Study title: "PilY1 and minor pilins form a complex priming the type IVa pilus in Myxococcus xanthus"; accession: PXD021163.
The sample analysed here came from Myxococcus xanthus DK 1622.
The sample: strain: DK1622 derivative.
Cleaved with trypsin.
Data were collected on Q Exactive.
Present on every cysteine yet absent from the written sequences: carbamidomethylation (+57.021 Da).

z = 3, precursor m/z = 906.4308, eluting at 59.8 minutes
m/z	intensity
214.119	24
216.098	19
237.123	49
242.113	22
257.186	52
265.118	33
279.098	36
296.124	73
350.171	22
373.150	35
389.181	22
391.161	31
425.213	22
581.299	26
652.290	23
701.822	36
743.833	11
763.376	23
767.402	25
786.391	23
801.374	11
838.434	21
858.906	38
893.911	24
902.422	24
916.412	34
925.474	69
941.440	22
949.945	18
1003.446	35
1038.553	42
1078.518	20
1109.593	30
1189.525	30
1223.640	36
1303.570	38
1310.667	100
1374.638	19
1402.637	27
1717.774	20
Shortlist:
#1 IRNESNSDSWNVTNVSLVFSATYN: 90%
Modifications: none
Elemental formula: C117H177N33O42
Theoretical neutral mass: 2716.2729 Da
Precursor error: -0.9 ppm
Explained intensity: 37%
Bonds covered: 8 of 23
From protein: Outer membrane protein beta-barrel domain-containing protein (MXAN_0924, Q1DDT8)
Residues: 188-211
Residues whose order the peaks leave open: I1-D8, T13-V15, L17-T22, Y23-N24
Annotation:
y(2)-NH3 279.10
y(2) 296.12
b(11)^2 652.29
b(12)^2 701.82
b(13)-NH3^2 743.83
b(15)^2 858.91
b(16)-NH3^2 893.91
b(16)^2 902.42
b(8) 916.41
b(17)-H2O^2 949.95
b(9) 1003.45
b(10) 1189.53
b(11) 1303.57
a(12) 1374.64
b(12) 1402.64